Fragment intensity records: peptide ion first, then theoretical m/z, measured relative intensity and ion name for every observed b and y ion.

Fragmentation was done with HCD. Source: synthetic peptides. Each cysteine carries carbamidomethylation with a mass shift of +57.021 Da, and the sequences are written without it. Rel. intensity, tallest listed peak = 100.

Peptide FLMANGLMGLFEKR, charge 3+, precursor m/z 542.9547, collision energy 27
<peak mz="175.1190" i="1.39"/> = y1, <peak mz="261.1598" i="18.30"/> = b2, <peak mz="290.1661" i="0.19"/> = y4++, <peak mz="303.2139" i="3.78"/> = y2, <peak mz="375.2189" i="1.02"/> = y6++, <peak mz="392.2002" i="1.72"/> = b3, <peak mz="432.2565" i="1.11"/> = y3, <peak mz="440.7391" i="1.12"/> = y7++, <peak mz="463.2374" i="0.18"/> = b4, <peak mz="497.2811" i="0.97"/> = y8++
<peak mz="525.7919" i="4.22"/> = y9++, <peak mz="579.3250" i="3.56"/> = y4, <peak mz="582.8134" i="11.68"/> = y10++, <peak mz="618.3319" i="27.34"/> = y11++, <peak mz="634.3018" i="0.46"/> = b6, <peak mz="683.8521" i="100.00"/> = y12++, <peak mz="692.4090" i="1.06"/> = y5, <peak mz="740.3942" i="12.92"/> = y13++, <peak mz="747.3858" i="0.26"/> = b7, <peak mz="749.4304" i="8.84"/> = y6
<peak mz="880.4709" i="8.45"/> = y7, <peak mz="935.4478" i="0.22"/> = b9, <peak mz="993.5550" i="0.99"/> = y8, <peak mz="1050.5764" i="2.02"/> = y9, <peak mz="1164.6194" i="0.96"/> = y10, <peak mz="1235.6565" i="0.23"/> = y11

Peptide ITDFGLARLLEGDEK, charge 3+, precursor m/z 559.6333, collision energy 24
<peak mz="147.1128" i="0.88"/> = y1, <peak mz="215.1390" i="16.98"/> = b2, <peak mz="276.1554" i="6.33"/> = y2, <peak mz="330.1660" i="3.69"/> = b3, <peak mz="391.1823" i="0.12"/> = y3, <peak mz="437.7427" i="0.73"/> = b8++, <peak mz="448.2038" i="1.61"/> = y4, <peak mz="477.2344" i="1.01"/> = b4, <peak mz="480.2614" i="0.19"/> = y8++, <peak mz="494.2847" i="0.47"/> = b9++
<peak mz="515.7800" i="2.47"/> = y9++, <peak mz="534.2559" i="0.49"/> = b5, <peak mz="550.8268" i="0.25"/> = b10++, <peak mz="572.3220" i="1.95"/> = y10++, <peak mz="577.2464" i="1.47"/> = y5, <peak mz="600.8328" i="15.47"/> = y11++, <peak mz="615.3481" i="0.37"/> = b11++, <peak mz="647.3399" i="0.33"/> = b6, <peak mz="674.3670" i="20.96"/> = y12++, <peak mz="690.3304" i="0.68"/> = y6
<peak mz="701.3723" i="1.10"/> = b13++, <peak mz="731.8804" i="100.00"/> = y13++, <peak mz="765.8936" i="0.13"/> = b14++, <peak mz="782.4043" i="83.45"/> = y14++, <peak mz="803.4146" i="0.59"/> = y7, <peak mz="874.4781" i="0.28"/> = b8, <peak mz="959.5156" i="0.17"/> = y8, <peak mz="987.5622" i="0.70"/> = b9, <peak mz="1030.5527" i="0.16"/> = y9, <peak mz="1100.6462" i="0.17"/> = b10

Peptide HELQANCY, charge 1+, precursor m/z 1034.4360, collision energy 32
<peak mz="267.1088" i="100.00"/> = b2, <peak mz="342.1118" i="18.58"/> = y2, <peak mz="380.1928" i="53.56"/> = b3, <peak mz="456.1548" i="12.15"/> = y3, <peak mz="508.2514" i="63.38"/> = b4, <peak mz="527.1918" i="5.56"/> = y4, <peak mz="579.2885" i="46.48"/> = b5, <peak mz="655.2504" i="3.47"/> = y5, <peak mz="693.3315" i="35.55"/> = b6, <peak mz="768.3345" i="9.30"/> = y6
<peak mz="853.3621" i="18.97"/> = b7

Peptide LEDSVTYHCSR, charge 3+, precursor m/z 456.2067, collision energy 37
<peak mz="175.1190" i="18.80"/> = y1, <peak mz="243.1339" i="12.02"/> = b2, <peak mz="262.1510" i="16.15"/> = y2, <peak mz="280.1239" i="39.60"/> = y4++, <peak mz="361.6556" i="14.99"/> = y5++, <peak mz="412.1794" i="14.56"/> = y6++, <peak mz="422.1816" i="56.20"/> = y3, <peak mz="461.7136" i="3.35"/> = y7++, <peak mz="559.2405" i="84.96"/> = y4, <peak mz="722.3039" i="61.23"/> = y5
<peak mz="808.3723" i="2.49"/> = b7, <peak mz="823.3516" i="100.00"/> = y6, <peak mz="922.4200" i="13.26"/> = y7, <peak mz="1009.4520" i="6.39"/> = y8

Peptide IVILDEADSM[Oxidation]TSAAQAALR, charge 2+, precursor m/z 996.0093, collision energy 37
<peak mz="175.1190" i="34.79"/> = y1, <peak mz="213.1598" i="100.00"/> = b2, <peak mz="288.2030" i="10.55"/> = y2, <peak mz="326.2438" i="30.83"/> = b3, <peak mz="359.2401" i="11.00"/> = y3, <peak mz="430.2773" i="12.67"/> = y4, <peak mz="439.3279" i="2.73"/> = b4, <peak mz="444.7485" i="2.05"/> = y9++, <peak mz="558.3358" i="8.69"/> = y5, <peak mz="629.3729" i="12.54"/> = y6
<peak mz="683.3974" i="2.56"/> = b6, <peak mz="700.4100" i="13.31"/> = y7, <peak mz="787.4421" i="30.15"/> = y8, <peak mz="888.4897" i="24.67"/> = y9, <peak mz="1035.5251" i="5.79"/> = y10, <peak mz="1122.5571" i="8.58"/> = y11, <peak mz="1237.5841" i="9.33"/> = y12, <peak mz="1308.6212" i="6.25"/> = y13, <peak mz="1437.6638" i="3.92"/> = y14, <peak mz="1552.6908" i="5.51"/> = y15
<peak mz="1665.7748" i="3.89"/> = y16